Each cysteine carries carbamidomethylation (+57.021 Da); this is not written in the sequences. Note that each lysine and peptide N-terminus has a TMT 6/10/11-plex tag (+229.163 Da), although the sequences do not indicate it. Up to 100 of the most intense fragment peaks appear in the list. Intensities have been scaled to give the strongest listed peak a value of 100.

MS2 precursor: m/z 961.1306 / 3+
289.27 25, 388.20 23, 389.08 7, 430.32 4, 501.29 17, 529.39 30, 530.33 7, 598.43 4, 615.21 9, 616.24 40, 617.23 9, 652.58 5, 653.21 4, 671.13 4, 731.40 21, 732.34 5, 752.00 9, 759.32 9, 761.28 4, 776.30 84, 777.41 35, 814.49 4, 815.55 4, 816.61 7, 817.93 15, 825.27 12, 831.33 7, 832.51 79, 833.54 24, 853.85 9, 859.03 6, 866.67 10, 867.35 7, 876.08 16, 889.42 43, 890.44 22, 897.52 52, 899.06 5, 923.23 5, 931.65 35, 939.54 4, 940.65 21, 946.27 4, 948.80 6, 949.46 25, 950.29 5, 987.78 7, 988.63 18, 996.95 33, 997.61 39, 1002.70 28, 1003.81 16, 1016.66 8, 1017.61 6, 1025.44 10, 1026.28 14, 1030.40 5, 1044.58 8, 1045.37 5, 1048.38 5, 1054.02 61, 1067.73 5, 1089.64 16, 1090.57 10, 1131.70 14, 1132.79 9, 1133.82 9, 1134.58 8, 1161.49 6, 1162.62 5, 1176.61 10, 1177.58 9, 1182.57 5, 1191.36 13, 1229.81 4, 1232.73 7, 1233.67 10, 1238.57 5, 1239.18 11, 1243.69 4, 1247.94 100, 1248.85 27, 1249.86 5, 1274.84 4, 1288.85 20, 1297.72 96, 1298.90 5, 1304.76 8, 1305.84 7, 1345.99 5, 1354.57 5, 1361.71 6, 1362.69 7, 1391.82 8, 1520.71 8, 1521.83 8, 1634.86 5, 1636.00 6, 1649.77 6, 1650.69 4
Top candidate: SLVSDTPCSAGSEETELLCDLVNR
Conf.: 0.99
Theoretical neutral mass: 2880.3684 Da | Bond coverage: 18 of 23 | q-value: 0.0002 | Order not fixed by the main ion series: S1-L2, S4-D5, P7-C8, V22-R24
Peak assignments:
- 1247.94: b21++
- 776.30: y6
- 832.51: b6
- 889.42: y7
- 616.24: y5
- 931.65: b16-H2O++
- 777.41: y6 M+1
- 996.95: b17++
- 529.39: b3
- 1002.70: y8
- 289.27: y2 or a1
- 833.54: b6 M+1
- 388.20: y3
- 890.44: y7 M+1
- 731.40: b5
- 940.65: b16++
- 501.29: y4
- 1003.81: y8 M+1
- 1089.64: b8
- 876.08: b15++
- 817.93: y14++
- 1131.70: y9
- 1191.36: b20++
- 825.27: b14++
- 1025.44: y18++
- 1090.57: b8 M+1
- 1176.61: b9
- 752.00: b13-H2O++
- 1132.79: y9 M+1
- 617.23: y5 M+1
- 853.85: y15++
- 759.32: y6-NH3
- 1391.82: b12
- 1016.66: y18-H2O++
- 1044.58: b18-H2O++
- 1521.83: b13 M+1
- 1520.71: b13
- 1304.76: b11
- 1305.84: b11 M+1
- 1232.73: y10
- 530.33: b3 M+1
- 389.08: y3 M+1
- 1649.77: b14
- 1361.71: y11
- 1636.00: y14 M+1
- 1238.57: b21-H2O++
- 1634.86: y14
- 732.34: b5 M+1
- 430.32: b2
- 1650.69: b14 M+1
- 814.49: b6-H2O

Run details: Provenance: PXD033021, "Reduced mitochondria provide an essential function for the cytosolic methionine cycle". The sample under study is from Paratrimastix pyriformis. Sample details: material: cells; tmt channels: differential centrifugation subcellular fractions (LOPIT). Proteolysis: trypsin. Instrument: Orbitrap Fusion; fragmentation: CID. Fragment m/z values are accurate only to about 0.5.